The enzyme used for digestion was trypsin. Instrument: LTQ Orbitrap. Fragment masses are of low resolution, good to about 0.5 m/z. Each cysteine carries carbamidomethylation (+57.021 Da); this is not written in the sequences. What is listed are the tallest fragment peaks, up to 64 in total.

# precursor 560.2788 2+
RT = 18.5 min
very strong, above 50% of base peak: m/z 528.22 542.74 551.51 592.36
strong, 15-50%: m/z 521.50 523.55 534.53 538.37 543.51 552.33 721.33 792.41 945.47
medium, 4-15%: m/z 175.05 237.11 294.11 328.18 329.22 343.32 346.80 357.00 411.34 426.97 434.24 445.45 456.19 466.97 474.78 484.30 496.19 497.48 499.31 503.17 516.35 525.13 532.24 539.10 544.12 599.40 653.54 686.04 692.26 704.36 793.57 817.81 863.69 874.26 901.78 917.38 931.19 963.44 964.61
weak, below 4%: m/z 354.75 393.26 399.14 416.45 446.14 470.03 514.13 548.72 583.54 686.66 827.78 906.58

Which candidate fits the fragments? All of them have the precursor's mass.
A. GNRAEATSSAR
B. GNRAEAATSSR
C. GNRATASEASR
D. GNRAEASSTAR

Candidate D, GNRAEASSTAR. Matched b and y ions stand at 13 for A, 12 for B, 9 for C and 17 for D.

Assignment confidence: confident, 99%
Explained peaks: 175.05 -> y1, 434.24 -> y4, 592.36 -> y6, 721.33 -> y7, 792.41 -> y8, 474.78 -> y9++, 328.18 -> b3, 399.14 -> b4, 528.22 -> b5, 599.40 -> b6, 945.47 -> b10, 503.17 -> y5-H2O, 704.36 -> y7-NH3, 917.38 -> a10, 551.51 -> parent-H2O++, 793.57 -> y8 isotope